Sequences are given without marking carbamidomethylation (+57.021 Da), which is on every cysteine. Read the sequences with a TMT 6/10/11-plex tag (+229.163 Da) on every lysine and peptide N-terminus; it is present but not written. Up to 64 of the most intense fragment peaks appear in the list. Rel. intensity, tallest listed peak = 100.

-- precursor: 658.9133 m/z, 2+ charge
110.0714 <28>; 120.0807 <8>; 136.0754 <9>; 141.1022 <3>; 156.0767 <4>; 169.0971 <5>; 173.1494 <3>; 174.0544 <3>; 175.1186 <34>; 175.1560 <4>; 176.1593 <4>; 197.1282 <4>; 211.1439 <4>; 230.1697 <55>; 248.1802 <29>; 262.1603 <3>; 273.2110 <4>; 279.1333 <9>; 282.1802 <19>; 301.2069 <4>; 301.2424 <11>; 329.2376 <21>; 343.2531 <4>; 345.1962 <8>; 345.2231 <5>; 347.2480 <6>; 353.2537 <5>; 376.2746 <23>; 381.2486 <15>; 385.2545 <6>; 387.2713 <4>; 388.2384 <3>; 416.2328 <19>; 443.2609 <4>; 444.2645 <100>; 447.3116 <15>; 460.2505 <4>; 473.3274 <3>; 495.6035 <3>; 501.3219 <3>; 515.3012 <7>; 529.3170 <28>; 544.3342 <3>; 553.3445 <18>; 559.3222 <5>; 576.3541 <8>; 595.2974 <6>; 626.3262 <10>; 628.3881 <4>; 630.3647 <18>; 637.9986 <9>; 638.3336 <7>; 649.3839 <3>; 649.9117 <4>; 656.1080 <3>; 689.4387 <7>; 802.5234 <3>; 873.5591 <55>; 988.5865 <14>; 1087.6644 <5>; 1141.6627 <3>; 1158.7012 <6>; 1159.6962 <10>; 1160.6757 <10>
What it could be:
- VN[Deamidated]AIIEAK (confident)
Modified residues: deamidation on N2
Mass error: +0.3 ppm
Bonds covered: 7 of 7
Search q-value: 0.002
From protein: Bifunctional protein GlmU (glmU, A0ABX6NH48)
Marked peaks:
intact tag	230.1697
a1	301.2424
b1	329.2376
y4^2+	345.2231
y1	376.2746
b2	444.2645
y2	447.3116
b3	515.3012
y3-17	559.3222
y3	576.3541
b4	628.3881
prec-18^2+	649.9117
y4	689.4387
y5	802.5234
y6	873.5591
y7	988.5865

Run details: organism=Oceanidesulfovibrio marinus. Sample conditions: run type: fraction series; strain: CS1; material: cells. The protease used was trypsin. Fragmentation by HCD; spectra measured on Q Exactive Plus.